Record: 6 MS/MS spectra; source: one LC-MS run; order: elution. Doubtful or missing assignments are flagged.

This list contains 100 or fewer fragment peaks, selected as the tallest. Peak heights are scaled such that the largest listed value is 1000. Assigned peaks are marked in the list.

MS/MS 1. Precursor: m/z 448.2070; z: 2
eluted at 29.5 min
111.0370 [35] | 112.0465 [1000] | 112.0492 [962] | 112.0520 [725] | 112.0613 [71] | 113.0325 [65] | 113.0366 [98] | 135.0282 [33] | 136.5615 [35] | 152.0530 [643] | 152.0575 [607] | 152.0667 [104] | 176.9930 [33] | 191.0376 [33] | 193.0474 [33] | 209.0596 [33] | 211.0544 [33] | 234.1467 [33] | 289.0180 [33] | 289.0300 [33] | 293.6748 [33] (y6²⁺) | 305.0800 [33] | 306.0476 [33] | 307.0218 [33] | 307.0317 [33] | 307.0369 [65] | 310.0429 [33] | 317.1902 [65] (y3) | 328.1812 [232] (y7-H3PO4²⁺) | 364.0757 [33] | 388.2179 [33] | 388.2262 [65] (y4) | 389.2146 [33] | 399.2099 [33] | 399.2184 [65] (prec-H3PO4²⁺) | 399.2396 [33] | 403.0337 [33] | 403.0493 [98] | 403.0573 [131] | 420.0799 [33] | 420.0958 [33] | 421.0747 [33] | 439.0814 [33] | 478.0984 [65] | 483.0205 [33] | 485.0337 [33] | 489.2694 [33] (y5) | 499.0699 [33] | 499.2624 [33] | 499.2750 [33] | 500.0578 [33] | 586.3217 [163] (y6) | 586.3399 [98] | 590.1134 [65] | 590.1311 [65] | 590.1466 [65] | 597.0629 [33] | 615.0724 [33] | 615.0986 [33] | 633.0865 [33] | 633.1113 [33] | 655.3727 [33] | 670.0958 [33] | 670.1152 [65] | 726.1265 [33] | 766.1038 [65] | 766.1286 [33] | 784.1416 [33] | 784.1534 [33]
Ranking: {"AAS[+79.9663]PTAAAR": "65%", "something unlisted": "35%"}
Neutral mass: 894.399 Da

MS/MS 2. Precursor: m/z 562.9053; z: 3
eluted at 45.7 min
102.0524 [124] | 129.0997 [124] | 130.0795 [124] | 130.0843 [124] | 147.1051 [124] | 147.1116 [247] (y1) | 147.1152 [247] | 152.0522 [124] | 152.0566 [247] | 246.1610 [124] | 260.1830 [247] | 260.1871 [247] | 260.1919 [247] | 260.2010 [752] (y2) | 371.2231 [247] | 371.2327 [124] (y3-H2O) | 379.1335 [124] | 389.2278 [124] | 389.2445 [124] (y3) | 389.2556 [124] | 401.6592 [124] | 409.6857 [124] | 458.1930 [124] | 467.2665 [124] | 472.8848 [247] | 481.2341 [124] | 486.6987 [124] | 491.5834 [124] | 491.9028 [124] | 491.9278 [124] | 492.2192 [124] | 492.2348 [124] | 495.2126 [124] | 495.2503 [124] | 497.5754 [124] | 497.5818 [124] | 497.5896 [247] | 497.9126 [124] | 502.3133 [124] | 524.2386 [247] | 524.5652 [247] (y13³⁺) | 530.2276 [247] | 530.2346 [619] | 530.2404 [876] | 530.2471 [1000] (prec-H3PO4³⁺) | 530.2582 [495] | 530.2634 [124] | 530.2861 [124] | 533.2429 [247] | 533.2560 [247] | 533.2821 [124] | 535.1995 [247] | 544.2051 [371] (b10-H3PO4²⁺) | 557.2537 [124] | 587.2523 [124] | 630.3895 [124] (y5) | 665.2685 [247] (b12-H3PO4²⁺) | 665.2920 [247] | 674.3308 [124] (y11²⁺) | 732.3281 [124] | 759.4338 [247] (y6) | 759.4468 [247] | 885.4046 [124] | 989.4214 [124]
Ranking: {"DGS[+79.9663]HRS[+79.9663]GAEQIELK": "95%"}
Calculated mass: 1685.6811 Da
Matched intensity: 26%
Cleavages seen: 7 of 13
Neutral mass: 1685.694 Da
Residues whose order the peaks leave open: G2-S3, H4-A8, Q10-I11

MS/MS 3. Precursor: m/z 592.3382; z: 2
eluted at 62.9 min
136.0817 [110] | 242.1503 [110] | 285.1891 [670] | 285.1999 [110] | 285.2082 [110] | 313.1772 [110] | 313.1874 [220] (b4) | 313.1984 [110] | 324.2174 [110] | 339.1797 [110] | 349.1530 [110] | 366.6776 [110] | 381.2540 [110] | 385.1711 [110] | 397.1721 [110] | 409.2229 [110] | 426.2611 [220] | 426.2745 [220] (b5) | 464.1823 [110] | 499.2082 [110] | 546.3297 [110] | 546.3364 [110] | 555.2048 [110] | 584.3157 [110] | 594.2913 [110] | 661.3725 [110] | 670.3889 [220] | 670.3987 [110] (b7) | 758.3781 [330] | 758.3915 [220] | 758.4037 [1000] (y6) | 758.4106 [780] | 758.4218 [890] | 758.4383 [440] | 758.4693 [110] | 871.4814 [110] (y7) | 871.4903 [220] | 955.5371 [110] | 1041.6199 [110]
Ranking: {"VVGGLMLHTTR": "40%", "something unlisted": "60%"}
Neutral mass: 1182.662 Da

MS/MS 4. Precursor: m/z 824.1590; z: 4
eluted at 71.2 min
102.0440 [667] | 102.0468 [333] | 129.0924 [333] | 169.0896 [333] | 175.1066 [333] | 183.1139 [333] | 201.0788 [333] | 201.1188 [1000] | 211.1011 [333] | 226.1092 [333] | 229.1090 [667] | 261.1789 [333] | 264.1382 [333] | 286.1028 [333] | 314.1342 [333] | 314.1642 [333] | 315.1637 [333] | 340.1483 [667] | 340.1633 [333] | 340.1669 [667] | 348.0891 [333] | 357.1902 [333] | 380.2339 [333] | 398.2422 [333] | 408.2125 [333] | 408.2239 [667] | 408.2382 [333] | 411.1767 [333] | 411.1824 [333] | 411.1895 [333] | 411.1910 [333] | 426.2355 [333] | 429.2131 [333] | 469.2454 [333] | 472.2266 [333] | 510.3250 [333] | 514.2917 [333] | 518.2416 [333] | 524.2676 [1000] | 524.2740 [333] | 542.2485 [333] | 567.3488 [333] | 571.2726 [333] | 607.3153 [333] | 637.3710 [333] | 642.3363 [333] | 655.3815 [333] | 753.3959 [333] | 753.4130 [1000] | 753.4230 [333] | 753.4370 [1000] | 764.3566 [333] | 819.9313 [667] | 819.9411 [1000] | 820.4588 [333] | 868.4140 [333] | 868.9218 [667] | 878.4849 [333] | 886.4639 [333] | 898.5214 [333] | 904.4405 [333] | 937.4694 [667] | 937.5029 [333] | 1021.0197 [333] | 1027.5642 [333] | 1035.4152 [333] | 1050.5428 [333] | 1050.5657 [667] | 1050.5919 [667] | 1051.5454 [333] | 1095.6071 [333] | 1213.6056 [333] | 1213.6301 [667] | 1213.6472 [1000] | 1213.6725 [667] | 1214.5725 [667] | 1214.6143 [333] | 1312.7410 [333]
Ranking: unknown
Neutral mass: 3292.607 Da

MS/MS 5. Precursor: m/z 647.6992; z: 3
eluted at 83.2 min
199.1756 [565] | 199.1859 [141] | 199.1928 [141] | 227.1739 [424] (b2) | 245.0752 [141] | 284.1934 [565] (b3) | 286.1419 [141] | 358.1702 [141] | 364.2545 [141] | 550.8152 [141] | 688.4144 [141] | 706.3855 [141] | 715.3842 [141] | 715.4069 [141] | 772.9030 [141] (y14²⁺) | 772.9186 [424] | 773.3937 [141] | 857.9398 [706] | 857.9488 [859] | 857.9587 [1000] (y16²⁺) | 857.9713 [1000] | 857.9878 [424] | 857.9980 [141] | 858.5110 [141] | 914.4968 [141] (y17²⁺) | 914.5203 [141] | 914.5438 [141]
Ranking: {"LLGLMQRDPLLVATGGMR": "60%", "something unlisted": "40%"}
Neutral mass: 1940.076 Da

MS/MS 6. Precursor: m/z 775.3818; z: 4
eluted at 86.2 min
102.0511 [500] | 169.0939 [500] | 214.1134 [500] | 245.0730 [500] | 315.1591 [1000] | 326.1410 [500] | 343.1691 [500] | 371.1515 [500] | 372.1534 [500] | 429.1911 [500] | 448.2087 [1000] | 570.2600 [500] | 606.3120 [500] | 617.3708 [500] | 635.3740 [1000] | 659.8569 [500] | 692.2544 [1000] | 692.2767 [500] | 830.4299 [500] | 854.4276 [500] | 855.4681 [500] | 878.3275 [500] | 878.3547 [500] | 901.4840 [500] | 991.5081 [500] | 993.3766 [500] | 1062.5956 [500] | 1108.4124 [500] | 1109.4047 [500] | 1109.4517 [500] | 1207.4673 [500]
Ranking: unidentified
Neutral mass: 3097.498 Da

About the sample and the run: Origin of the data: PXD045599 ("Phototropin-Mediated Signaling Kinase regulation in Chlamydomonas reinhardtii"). Sample organism: Chlamydomonas reinhardtii. Proteolysis: trypsin. MS used: TripleTOF 5600.